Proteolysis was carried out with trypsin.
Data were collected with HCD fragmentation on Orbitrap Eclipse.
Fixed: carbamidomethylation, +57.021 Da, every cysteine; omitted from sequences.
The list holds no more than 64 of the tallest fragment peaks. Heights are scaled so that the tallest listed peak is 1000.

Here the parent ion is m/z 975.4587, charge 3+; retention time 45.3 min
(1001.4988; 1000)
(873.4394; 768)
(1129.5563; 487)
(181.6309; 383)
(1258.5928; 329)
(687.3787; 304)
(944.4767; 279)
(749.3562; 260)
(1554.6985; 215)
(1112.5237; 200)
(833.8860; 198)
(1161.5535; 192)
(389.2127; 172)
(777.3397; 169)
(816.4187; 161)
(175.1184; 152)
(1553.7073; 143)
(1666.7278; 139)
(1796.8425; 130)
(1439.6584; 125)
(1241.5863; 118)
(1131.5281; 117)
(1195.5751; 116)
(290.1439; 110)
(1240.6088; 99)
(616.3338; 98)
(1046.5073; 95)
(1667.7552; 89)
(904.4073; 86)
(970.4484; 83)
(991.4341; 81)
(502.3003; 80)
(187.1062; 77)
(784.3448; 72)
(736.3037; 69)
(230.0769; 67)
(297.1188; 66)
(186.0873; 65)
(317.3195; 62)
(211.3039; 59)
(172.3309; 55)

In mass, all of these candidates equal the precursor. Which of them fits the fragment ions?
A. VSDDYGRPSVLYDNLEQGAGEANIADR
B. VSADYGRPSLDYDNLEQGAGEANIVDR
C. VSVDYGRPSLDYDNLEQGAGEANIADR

The answer is VSADYGRPSLDYDNLEQGAGEANIVDR, option B. b and y ions matched to peaks: 3 for A, 20 for B and 3 for C.

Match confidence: 0.99
Fragment ions: 175.1184 is y1; 186.0873 is int(QG); 187.1062 is b2; 230.0769 is int(DN); 290.1439 is y2; 389.2127 is y3; 502.3003 is y4; 616.3338 is y5; 687.3787 is y6; 749.3562 is b7; 777.3397 is b14(2+); 816.4187 is y7; 833.8860 is b15(2+); 873.4394 is y8; 944.4767 is y9; 1001.4988 is y10; 1046.5073 is b10; 1112.5237 is y11-NH3; 1129.5563 is y11; 1161.5535 is b11; 1240.6088 is y12-H2O; 1241.5863 is y12-NH3; 1258.5928 is y12; 1439.6584 is b13; 1553.7073 is b14; 1554.6985 is b14 13C